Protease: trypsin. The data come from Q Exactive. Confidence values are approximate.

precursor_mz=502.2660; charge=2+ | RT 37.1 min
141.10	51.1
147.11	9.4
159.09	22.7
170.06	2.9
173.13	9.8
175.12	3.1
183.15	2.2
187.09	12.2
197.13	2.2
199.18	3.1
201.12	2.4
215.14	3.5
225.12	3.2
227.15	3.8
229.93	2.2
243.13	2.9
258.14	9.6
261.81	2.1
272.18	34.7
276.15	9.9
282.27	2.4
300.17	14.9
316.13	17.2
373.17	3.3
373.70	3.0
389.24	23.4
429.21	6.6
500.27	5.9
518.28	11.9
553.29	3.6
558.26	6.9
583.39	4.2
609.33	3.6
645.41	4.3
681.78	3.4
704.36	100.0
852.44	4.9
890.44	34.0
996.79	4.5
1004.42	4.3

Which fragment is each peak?
m/z 147.11: y1+ +K
m/z 276.15: y2+ +E
m/z 389.24: y3+ +L
m/z 518.28: y4+ +E
m/z 704.36: y5+ +W
m/z 890.44: y6+ +W
m/z 300.17: b2+ +LW
m/z 258.14: y2-H2O+
m/z 500.27: y4-H2O+
m/z 272.18: a2+
m/z 215.14: internal EL-CO
m/z 225.12: internal EL-H2O
m/z 243.13: internal EL
m/z 316.13: internal WE
m/z 373.17: internal WW
m/z 429.21: internal WEL
m/z 558.26: internal WELE
m/z 159.09: imm(W)

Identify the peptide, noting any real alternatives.
LWWELEK 99%

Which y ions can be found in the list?
y1, y2, y3, y4, y5 and y6.

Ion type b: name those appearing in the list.
b2.

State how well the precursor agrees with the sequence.
Calculated m/z: 502.2660; error: 0.0 ppm.